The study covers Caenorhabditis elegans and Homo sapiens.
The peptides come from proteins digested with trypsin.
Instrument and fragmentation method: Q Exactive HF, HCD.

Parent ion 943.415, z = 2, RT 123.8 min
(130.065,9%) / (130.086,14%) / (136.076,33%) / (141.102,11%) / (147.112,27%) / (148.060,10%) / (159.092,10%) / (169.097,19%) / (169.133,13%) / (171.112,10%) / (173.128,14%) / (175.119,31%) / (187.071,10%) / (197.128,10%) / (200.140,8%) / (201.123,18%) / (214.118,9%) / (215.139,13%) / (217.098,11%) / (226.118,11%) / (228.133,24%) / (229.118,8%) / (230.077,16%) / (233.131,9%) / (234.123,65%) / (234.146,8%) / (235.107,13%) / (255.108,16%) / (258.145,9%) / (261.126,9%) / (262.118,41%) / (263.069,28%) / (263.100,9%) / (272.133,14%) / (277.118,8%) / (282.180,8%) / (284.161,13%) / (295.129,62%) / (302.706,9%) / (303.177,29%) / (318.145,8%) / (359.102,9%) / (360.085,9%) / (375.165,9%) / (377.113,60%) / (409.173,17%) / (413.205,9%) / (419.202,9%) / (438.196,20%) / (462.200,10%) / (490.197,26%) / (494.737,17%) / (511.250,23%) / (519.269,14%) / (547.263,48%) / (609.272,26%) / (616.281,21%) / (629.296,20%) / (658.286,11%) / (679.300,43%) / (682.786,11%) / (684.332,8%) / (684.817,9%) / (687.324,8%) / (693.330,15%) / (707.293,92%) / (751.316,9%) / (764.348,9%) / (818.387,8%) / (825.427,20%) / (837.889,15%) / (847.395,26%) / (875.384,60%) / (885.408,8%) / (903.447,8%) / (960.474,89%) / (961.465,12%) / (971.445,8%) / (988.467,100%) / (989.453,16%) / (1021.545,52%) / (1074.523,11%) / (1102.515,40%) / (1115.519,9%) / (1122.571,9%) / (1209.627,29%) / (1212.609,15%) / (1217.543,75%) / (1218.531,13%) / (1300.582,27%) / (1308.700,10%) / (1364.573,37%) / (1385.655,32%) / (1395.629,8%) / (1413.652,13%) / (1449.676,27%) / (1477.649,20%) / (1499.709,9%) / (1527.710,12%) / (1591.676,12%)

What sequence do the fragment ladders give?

Precursor neutral mass is 1884.815 Da (m/z 943.415, charge state 2+).

Beginning at water plus a proton (19.018), read the y ions from the C-terminus:
y1 148.060: +129.042 = E
y2 295.129: +147.069 = F
y3 409.173: +114.044 = N
Beyond the last y ion, up to the whole peptide (MH+): 1476.65 = an unread stretch

b ions in order from the N-terminus, measured from a proton (1.007):
b2 272.133: +271.126 = possibly D + R (order not shown)
b3 419.202: +147.069 = F
b4 547.263: +128.061 = Q
b5 707.293: +160.030 = C(+57.02)
b7 875.384: +168.091 = possibly A + P (order not shown)
b8 988.467: +113.083 = L/I
b9 1102.515: +114.048 = N
b10 1217.543: +115.028 = D
b11 1364.573: +147.030 = M(+15.99)
b12 1477.649: +113.076 = L/I
Spacing between the final b ion and MH+ minus water: 390.16 = an unread stretch

That gives (271.126 Da)FQC[Carbamidomethyl](168.091 Da)LNDM[Oxidation]LNFE; these steps do not settle the rest. Any L could be I.

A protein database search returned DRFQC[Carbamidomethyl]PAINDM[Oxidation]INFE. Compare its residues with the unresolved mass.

DR weighs 271.128, for the gap of 271.126.
PA weighs 168.090, for the gap of 168.091.
The whole peptide comes to 1884.813 Da, against 1884.815 measured.

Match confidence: confident, 99%
Identified fragments: 148.060 y1+, 255.108 b2-NH3+, 272.133 b2+, 277.118 y2-H2O+, 282.180 int PAI, 295.129 y2+, 377.113 int NDM[Oxidation], 409.173 y3+, 419.202 b3+, 438.196 b7++, 490.197 int INDM[Oxidation], 494.737 b8++, 511.250 int PAIND, 519.269 a4+, 547.263 b4+, 609.272 b10++, 658.286 int PAINDM[Oxidation], 679.300 a5+, 682.786 b11++, 707.293 b5+, 875.384 b7+, 960.474 a8+, 971.445 b8-NH3+, 988.467 b8+, 1102.515 b9+, 1217.543 b10+, 1300.582 b11-CH4SO+, 1364.573 b11+, 1413.652 b12-CH4SO+, 1477.649 b12+, 1527.710 b13-CH4SO+